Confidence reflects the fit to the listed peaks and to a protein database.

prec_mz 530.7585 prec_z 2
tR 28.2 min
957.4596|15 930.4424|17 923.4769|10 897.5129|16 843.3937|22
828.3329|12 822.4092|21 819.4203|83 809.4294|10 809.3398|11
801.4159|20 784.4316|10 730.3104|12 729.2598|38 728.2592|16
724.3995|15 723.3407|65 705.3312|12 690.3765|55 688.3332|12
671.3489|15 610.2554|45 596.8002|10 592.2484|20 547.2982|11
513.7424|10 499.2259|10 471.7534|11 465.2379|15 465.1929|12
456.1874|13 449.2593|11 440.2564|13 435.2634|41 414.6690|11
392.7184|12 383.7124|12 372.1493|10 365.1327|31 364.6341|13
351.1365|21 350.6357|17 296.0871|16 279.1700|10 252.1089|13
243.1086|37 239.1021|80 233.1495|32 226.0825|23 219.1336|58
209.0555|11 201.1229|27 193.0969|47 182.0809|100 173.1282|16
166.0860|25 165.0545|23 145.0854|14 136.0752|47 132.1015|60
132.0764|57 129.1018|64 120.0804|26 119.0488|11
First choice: ETHNGALVGY [90%]
Chemical formula: C46H69N13O16; Error: +3.7 ppm; Backbone bonds with an ion: 4 of 9; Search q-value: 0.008; From protein: Receptor-type tyrosine-protein phosphatase S (PTPRS, Q13332); Protein positions: 645-654; Organism: Homo sapiens; Observed mass: 1059.502 Da; Order taken from the database: E1-A6
Matched peaks:
182.0809 → y(1)+
239.1021 → y(2)+
610.2554 → b(6)+
723.3407 → b(7)+
822.4092 → b(8)+
592.2484 → b(6)-H2O+
705.3312 → b(7)-H2O+
243.1086 → internal NGA
136.0752 → imm Y

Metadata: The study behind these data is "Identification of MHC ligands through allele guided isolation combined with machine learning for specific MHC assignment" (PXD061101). Source organism: Homo sapiens. The sample: strain: LP-1; material: cell line MHC class I immunopeptides; extract: 20% acetonitrile C18 elution. Proteolytic digestion was not part of the sample preparation. These are HCD spectra acquired on Q Exactive.